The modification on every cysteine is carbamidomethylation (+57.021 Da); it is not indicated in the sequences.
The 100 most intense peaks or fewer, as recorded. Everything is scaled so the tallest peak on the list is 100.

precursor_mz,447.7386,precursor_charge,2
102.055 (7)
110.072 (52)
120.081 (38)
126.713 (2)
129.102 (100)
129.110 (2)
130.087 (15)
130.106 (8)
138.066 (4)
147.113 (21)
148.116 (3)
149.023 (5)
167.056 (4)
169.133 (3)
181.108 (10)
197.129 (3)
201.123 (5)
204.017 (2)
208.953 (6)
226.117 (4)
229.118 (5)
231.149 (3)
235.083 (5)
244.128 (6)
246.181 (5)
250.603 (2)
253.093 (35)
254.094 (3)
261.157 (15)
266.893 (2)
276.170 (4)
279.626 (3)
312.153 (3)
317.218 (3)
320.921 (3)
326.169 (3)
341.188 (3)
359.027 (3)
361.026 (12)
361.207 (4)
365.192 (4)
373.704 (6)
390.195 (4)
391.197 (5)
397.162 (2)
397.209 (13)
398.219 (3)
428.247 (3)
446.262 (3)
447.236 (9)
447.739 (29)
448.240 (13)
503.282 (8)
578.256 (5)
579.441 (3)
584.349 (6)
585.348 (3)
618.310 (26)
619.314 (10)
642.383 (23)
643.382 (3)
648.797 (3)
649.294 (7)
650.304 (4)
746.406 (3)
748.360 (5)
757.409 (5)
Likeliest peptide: HDPVEAVK
ID confidence: 0.99
Precursor error: +2.2 ppm | Explained intensity: 59% | Backbone bonds with an ion: 5 of 7 | Source protein: ornithine carbamoyltransferase (LOC112292645, A0A7I4B1K1) | Protein's organism: Physcomitrium patens | Precursor neutral mass: 893.463 Da | Stretches of unproven order: P3-E5
Peaks accounted for:
102.055 Imm-E
110.072 Imm-H
129.102 y1-H2O
130.087 y1-NH3
130.106 y1-H2O M+1
147.113 y1
148.116 y1 M+1
235.083 b2-H2O
246.181 y2
253.093 b2
254.094 b2 M+1
312.153 internal DPV
317.218 y3
326.169 internal PVE
397.209 internal PVEA
428.247 y4-H2O
447.739 prec++
448.240 prec++ M+1
578.256 b5
642.383 y6
643.382 y6 M+1
649.294 b6
748.360 b7
757.409 y7

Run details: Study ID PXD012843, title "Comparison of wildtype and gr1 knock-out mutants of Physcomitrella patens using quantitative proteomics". Sample source (organism): Physcomitrium patens. The study asks how loss of the plastid/mitochondrial glutathione reductase GR1 affects the moss proteome and redox balance. Wild-type background (redox sensor line) and gr1 knockout protonema were metabolically labelled with 15N and mixed, under low light or after 1 h of high light, with one label swap per light condition. Conditions of this sample: material: protonema; treatment: low light; mixed genotypes: wild type background (plastid roGFP2 sensor line) and gr1 knockout. Cleaved with trypsin. Peptides were fragmented with HCD and the spectra were recorded on Q Exactive.